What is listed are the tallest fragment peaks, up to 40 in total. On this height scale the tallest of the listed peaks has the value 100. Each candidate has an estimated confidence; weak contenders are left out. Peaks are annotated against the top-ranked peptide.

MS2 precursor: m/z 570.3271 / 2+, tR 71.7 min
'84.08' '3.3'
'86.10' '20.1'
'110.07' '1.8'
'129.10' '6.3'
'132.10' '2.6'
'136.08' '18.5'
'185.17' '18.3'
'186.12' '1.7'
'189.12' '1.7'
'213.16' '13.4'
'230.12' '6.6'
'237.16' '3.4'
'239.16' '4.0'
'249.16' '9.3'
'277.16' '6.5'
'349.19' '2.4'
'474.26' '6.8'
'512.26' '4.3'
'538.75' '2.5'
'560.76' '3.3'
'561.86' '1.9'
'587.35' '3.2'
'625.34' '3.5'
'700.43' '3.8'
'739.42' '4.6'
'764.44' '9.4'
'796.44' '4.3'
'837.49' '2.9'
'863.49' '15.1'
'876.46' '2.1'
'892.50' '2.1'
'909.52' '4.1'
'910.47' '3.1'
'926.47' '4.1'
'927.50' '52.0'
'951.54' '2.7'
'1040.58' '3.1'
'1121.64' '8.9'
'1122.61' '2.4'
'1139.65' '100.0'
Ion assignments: 1139.65 p | 927.50 y8 | 86.10 L/I immonium | 136.08 Y immonium | 185.17 a2 | 213.16 b2 | 764.44 y7 | 512.26 internal YGKY | 84.08 K-NH3 immonium | 910.47 y8-NH3 | 1040.58 y9 | 837.49 b7 | 951.54 b8 | 132.10 y1 | 349.19 internal YGK | 189.12 y2
ID: VLYGKYLNGL (99%)
Theoretical neutral mass: 1138.6386 Da
Precursor error: +0.9 ppm
Share of listed intensity explained: 70%
Bonds covered: 6 of 9
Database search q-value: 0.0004
Order not fixed by the main ion series: G4-L7

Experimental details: The analysed material came from Homo sapiens. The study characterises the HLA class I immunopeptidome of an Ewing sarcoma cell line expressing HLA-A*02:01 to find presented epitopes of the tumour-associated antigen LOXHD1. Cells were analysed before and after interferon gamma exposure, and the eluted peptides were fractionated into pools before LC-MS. Experimental condition: run type: fraction series; strain: SK-N-MC expressing HLA-A*02:01; material: cells; health: Ewing sarcoma; treatment: untreated; extract: HLA class I peptides (bb7.2 immunoprecipitation); fraction: 5. Measurement was carried out with no protease digestion. Source instrument: Orbitrap Fusion.